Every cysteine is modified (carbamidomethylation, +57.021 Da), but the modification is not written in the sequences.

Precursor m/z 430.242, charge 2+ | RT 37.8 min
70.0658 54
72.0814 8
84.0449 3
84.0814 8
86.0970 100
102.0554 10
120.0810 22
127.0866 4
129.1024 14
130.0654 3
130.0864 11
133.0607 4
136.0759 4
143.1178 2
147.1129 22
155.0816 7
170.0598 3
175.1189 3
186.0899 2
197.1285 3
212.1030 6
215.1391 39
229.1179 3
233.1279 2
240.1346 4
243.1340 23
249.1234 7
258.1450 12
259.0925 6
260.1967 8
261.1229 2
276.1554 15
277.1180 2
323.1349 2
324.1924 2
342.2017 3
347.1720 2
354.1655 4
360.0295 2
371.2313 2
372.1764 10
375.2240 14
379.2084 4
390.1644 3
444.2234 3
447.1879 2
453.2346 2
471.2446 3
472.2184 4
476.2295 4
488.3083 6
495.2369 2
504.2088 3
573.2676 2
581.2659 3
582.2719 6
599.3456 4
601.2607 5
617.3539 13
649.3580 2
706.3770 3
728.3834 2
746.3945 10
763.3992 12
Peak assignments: 72.08: V immonium, 84.04: E-H2O immonium, 84.08: K-NH3 immonium, 86.10: L/I immonium, 102.06: E immonium, 129.10: y1-H2O, 130.09: y1-NH3, 147.11: y1, 215.14: a2, 229.12: int VE, 243.13: b2, 258.15: y2-H2O, 259.09: int EE, 276.16: y2, 324.19: int EIV-H2O, 342.20: int EIV, 354.17: b3-H2O, 372.18: b3, 375.22: y3, 471.24: int EEIV, 488.31: y4, 599.35: y5-H2O, 617.35: y5, 728.38: y6-H2O, 746.39: y6
Proposed peptide: LEEIVEK (near certain, 99%)
Modified residues: none | Elemental formula: C38H66N8O14 | Calculated mass: 858.4698 Da | Explained intensity: 62% | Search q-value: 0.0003 | Protein: Exodeoxyribonuclease VII small subunit (xseB, D8DVK2) | Position in protein: 17-23 | Precursor neutral mass: 858.469 Da | Order not fixed by the main ion series: none

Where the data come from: Taxonomy: Segatella baroniae B14. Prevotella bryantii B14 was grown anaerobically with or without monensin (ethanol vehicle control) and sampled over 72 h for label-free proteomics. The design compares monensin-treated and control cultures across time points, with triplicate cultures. Experimental condition: strain: B14; material: cells; medium: M2-B. Proteolysis was carried out with trypsin. Acquired on Q Exactive HF with HCD.